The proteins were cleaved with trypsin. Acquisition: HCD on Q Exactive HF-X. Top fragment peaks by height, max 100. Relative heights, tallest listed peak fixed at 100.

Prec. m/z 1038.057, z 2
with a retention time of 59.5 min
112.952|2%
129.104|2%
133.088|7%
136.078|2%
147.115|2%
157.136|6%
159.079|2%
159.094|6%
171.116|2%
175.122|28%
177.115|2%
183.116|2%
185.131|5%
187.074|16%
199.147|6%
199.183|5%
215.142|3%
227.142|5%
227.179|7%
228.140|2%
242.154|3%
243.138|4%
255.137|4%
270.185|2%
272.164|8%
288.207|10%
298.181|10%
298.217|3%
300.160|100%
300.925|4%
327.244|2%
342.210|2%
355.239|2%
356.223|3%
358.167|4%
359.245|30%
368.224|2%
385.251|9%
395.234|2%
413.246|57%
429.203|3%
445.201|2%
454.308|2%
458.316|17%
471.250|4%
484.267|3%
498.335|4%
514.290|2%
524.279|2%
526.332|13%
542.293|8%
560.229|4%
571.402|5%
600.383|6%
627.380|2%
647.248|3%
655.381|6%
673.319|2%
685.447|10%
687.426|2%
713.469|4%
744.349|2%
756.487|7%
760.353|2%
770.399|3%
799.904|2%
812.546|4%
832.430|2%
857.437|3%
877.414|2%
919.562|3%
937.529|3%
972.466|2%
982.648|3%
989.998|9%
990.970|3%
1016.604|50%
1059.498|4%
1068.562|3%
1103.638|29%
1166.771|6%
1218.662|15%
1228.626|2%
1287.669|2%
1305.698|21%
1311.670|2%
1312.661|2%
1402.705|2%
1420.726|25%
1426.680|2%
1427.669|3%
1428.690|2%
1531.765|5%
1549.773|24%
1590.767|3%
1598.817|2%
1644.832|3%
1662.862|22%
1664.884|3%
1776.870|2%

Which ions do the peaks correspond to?
y1 at 175.122, y2 at 288.207, y3 at 359.245, y4 at 458.316, y5 at 571.402, y6 at 685.447, y7 at 756.487, y9 at 1016.604, y10 at 1103.638, y11 at 1218.662, y12 at 1305.698, y13 at 1420.726, y14 at 1549.773, y15 at 1662.862, b2 at 187.074, b3 at 300.160, b4 at 413.246, b5 at 526.332, b6 at 655.381, b7 at 770.399, b8 at 857.437, b9 at 972.466, b10 at 1059.498, y13-H2O at 1402.705, y14-H2O at 1531.765, b4-H2O at 395.234, a2 at 159.079, a3 at 272.164, a4 at 385.251, a5 at 498.335, a6 at 627.380, int AL-CO at 157.136, int VA at 171.116, int AL at 185.131, int LI-CO at 199.183, int LE-CO at 215.142, int LI at 227.179, int NI at 228.140, int LE at 243.138, int ALI at 298.217, int ILE at 356.223, int LED at 358.167, int LEDS at 445.201, int ILED at 471.250, imm. Y at 136.078

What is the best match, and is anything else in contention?
DALILEDSDSPYANIVAIR
Est. probability: 0.90

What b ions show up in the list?
b2, b3, b4, b5, b6, b7, b8, b9 and b10.

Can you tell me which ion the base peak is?
m/z 300.160 = b3; the first 3 residues (DAL), charge 1+.

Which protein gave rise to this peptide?
Lipoprotein (metQ, A0A1D2LEG8, Brochothrix thermosphacta), residues 216 to 234.